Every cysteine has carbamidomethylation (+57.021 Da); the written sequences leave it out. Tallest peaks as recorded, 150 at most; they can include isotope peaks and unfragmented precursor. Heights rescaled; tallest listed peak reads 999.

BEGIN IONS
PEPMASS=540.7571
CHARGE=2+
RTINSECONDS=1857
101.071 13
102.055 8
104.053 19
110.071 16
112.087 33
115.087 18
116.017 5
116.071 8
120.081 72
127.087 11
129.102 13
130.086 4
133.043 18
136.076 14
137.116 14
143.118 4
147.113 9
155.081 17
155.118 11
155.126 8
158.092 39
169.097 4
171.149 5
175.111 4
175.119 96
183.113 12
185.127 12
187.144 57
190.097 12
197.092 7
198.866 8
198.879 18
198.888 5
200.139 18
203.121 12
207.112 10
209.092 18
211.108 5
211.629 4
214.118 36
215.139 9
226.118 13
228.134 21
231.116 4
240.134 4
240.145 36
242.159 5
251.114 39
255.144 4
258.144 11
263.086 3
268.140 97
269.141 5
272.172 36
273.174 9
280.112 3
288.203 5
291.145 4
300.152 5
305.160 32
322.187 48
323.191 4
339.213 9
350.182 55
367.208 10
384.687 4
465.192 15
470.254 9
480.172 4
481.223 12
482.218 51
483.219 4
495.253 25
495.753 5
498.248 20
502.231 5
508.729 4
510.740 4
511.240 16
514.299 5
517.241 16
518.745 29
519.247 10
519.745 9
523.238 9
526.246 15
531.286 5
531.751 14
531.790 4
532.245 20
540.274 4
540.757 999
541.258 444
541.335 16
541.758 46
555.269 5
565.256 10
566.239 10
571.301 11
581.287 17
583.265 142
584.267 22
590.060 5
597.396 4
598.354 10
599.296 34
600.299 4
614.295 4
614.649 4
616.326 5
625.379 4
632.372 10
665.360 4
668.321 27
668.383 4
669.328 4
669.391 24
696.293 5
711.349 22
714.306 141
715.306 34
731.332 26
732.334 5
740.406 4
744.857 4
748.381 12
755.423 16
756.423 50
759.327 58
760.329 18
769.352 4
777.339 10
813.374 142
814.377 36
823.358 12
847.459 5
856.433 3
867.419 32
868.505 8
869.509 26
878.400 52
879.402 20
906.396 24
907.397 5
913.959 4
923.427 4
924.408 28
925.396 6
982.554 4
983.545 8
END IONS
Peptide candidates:
* [Gln->pyro-Glu]-QRVMTCFR [99%]
Molecular formula: C45H73N15O12S2 | Error: -0.7 ppm | Protein: U2 snRNP-associated SURP motif-containing protein (U2SURP, O15042) | Location: 648-655 | Precursor neutral mass: 1079.500 Da | Stretches of unproven order: Q1-R2
Peak labels: imm. Q 101.071, imm. M 104.053, imm. R-NH3 112.087, imm. F 120.081, imm. C(cam) 133.043, y1-NH3+ 158.092, y1+ 175.119, internal VM-CO 203.121, internal VM 231.116, a2+ 240.145, b2-NH3+ 251.114, b2+ 268.140, b2+ M+1 269.141, b5-H2O++ 291.145, b5++ 300.152, y2-NH3+ 305.160, y2+ 322.187, y2+ M+1 323.191, a3+ 339.213, b3-NH3+ 350.182, b3+ 367.208, y3-NH3+ 465.192, a4+ 470.254, b4-NH3+ 481.223, y3+ 482.218, y3+ M+1 483.219, b4+ 498.248, precursor-H2O++ 531.751, precursor-NH3++ 532.245, precursor++ 540.757, precursor++ M+1 541.258, precursor++ M+2 541.758, y4-H2O+ 565.256, y4-NH3+ 566.239, a5+ 571.301, b5-H2O+ 581.287, y4+ 583.265, y4+ M+1 584.267, b5+ 599.296, b5+ M+1 600.299, y5-H2O+ 696.293, y5+ 714.306, y5+ M+1 715.306, a6+ 731.332, a6+ M+1 732.334, b6+ 759.327, b6+ M+1 760.329, y6+ 813.374, y6+ M+1 814.377, a7+ 878.400, a7+ M+1 879.402, b7+ 906.396, b7+ M+1 907.397

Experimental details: In terms of species, the sample is from Homo sapiens. Sample details: strain: HEK293; material: cells; extract: total proteome; method: SILAC labelling; fraction: 03. The protein sample was treated with trypsin for digestion. Fragmentation = HCD.